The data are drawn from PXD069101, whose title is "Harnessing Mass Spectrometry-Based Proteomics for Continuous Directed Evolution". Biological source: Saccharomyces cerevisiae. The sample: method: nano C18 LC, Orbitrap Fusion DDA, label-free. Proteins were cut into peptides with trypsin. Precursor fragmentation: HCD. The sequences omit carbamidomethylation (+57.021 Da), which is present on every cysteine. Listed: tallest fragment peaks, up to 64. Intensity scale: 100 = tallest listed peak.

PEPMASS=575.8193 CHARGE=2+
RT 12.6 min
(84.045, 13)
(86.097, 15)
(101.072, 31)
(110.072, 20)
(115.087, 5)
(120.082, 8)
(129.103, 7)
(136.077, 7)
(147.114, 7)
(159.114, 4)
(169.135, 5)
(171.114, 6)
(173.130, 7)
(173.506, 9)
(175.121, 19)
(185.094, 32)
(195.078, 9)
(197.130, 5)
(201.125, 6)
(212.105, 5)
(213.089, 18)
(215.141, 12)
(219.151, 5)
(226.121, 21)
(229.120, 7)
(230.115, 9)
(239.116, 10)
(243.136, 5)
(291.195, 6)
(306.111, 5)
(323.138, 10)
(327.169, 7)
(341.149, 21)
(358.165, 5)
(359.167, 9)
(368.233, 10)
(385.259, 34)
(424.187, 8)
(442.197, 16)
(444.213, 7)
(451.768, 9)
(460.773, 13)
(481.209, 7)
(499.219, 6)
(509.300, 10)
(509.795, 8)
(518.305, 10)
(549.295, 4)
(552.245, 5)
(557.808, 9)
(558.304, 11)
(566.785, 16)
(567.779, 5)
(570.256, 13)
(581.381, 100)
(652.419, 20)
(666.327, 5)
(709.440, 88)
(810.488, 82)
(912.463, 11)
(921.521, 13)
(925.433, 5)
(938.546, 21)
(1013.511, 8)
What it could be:
- DPQTGAPVPLR (high, 99%)
Monoisotopic mass: 1149.6142 Da; Mass error: +8.5 ppm; Cleavages seen: 8 of 10; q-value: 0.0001; Neutral mass: 1149.624 Da
Identified fragments: 84.045 -> Imm-Q-NH3, 86.097 -> Imm-L/I, 101.072 -> Imm-Q, 169.135 -> int(PV-CO), 175.121 -> y(1), 185.094 -> a(2), 195.078 -> b(2)-H2O, 197.130 -> int(PV), 212.105 -> int(QT-H2O), 213.089 -> b(2), 226.121 -> int(PQ), 230.115 -> int(QT), 291.195 -> y(5)++, 323.138 -> b(3)-H2O, 327.169 -> int(PQT), 341.149 -> b(3), 368.233 -> y(3)-NH3, 385.259 -> y(3), 424.187 -> b(4)-H2O, 442.197 -> b(4), 460.773 -> y(9)-H2O++, 481.209 -> b(5)-H2O, 499.219 -> b(5), 509.300 -> y(10)-H2O++, 509.795 -> y(10)-NH3++, 518.305 -> y(10)++, 552.245 -> b(6)-H2O, 570.256 -> b(6), 581.381 -> y(5), 652.419 -> y(6), 709.440 -> y(7), 810.488 -> y(8), 921.521 -> y(9)-NH3, 938.546 -> y(9)